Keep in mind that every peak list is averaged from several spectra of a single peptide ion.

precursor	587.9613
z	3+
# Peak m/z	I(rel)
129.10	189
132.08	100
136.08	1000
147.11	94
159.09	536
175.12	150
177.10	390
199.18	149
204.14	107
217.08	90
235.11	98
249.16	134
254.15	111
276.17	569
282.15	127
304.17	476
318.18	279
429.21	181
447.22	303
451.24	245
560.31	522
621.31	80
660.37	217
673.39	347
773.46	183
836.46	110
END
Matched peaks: 136.08: imm Y | 276.17: a(2)+ | 560.31: y(5)+ | 304.17: b(2)+ | 177.10: a(1)+ | 673.39: y(6)+ | 447.22: y(4)+ | 318.18: y(3)+ | 451.24: b(3)+ | 129.10: y(1)-H2O+ | 429.21: y(4)-H2O+ | 836.46: y(7)+ | 204.14: y(2)+ | 235.11: internal FS | 147.11: y(1)+ | 217.08: internal SE | 621.31: b(5)-H2O+
Leading candidate: (cam)-FVFSTSEAYLIENGK - very high
PTMs: carbamidomethylation on the N-terminus
Elemental formula: C81H120N18O26
Intensity explained: 75%
Protein match: Metalloprotease TldD (tldD, P0AGG8)
Position in protein: 403-417
Order not fixed by the main ion series: F1-V2, S4-A8

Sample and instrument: Sample from Escherichia coli. Fragmentation was carried out by HCD.